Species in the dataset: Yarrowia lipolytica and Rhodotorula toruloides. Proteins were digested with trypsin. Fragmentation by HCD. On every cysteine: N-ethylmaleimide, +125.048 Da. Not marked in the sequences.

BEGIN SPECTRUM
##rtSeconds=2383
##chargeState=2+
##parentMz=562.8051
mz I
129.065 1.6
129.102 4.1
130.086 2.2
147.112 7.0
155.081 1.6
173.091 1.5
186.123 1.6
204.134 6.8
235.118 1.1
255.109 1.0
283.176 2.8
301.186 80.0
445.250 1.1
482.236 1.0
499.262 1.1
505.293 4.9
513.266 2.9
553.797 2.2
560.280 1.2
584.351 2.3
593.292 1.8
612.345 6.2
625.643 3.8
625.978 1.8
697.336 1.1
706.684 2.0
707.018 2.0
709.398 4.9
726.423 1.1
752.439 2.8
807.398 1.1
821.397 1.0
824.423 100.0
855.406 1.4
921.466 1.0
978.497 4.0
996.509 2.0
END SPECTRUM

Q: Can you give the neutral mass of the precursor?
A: The expression (m/z − 1.00728) × 2 evaluates to 1123.596 Da.

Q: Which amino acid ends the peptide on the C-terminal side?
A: K (lysine).

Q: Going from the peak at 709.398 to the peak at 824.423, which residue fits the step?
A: The gap is 115.025, which matches aspartate (D), residue mass 115.027.

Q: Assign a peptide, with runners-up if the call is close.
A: DRLNLPDPGK
Certainty: firm, 99%
Competing matches: none close

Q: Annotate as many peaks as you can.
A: 129.10 y1-H2O+; 130.09 y1-NH3+; 147.11 y1+; 155.08 PG internal; 186.12 y2-H2O+; 204.13 y2+; 255.11 b2-NH3+; 283.18 y3-H2O+; 301.19 y3+; 482.24 b4-NH3+; 499.26 b4+; 505.29 y9++; 513.27 y5+; 553.80 parent-H2O++; 584.35 a5+; 612.35 b5+; 709.40 b6+; 807.40 b7-NH3+; 824.42 b7+; 978.50 b9+

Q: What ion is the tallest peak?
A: It is b7+ at m/z 824.423: the first 7 residues (DRLNLPD), charge 1+.